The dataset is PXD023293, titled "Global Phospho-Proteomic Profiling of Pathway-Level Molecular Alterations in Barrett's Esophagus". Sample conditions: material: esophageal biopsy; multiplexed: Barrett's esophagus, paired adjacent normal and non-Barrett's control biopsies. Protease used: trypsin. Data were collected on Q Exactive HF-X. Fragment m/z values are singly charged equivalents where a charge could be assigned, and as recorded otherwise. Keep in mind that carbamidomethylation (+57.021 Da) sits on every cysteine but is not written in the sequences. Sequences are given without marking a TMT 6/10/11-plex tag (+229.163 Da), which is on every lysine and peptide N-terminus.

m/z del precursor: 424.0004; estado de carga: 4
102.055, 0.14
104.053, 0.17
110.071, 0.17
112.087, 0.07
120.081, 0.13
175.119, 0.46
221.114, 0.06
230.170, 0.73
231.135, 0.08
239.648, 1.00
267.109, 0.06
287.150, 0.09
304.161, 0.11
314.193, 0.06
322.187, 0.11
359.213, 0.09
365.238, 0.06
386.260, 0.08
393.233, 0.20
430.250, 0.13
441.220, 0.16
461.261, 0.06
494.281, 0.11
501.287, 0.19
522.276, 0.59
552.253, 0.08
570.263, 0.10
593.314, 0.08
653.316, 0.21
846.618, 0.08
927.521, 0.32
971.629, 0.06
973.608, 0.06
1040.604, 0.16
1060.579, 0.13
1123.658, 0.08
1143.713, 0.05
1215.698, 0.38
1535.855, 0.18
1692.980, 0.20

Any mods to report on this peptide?
Negative.

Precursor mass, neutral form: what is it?
M = (m/z − 1.00728) × 4 = 1691.972 Da.

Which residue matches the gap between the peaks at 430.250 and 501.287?
The gap equals 71.037 and corresponds to alanine (A), which has a residue mass of 71.037.

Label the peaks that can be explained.
mz,ion
175.12,y1 +R
239.65,y3++ +FR
593.31,y4 +D
359.21,b1 +E
430.25,b2 +A
501.29,b3 +A
971.63,b5 +LK
1215.70,b7 +ED
314.19,y2-NH3
461.26,y3-NH3
231.14,y3-NH3++
1692.98,precursor
102.06,E immonium
112.09,R-NH3 immonium
120.08,F immonium
230.17,tag ion

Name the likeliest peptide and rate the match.
EAALKEDFRR, 99%

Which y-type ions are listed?
y1, y3 and y4.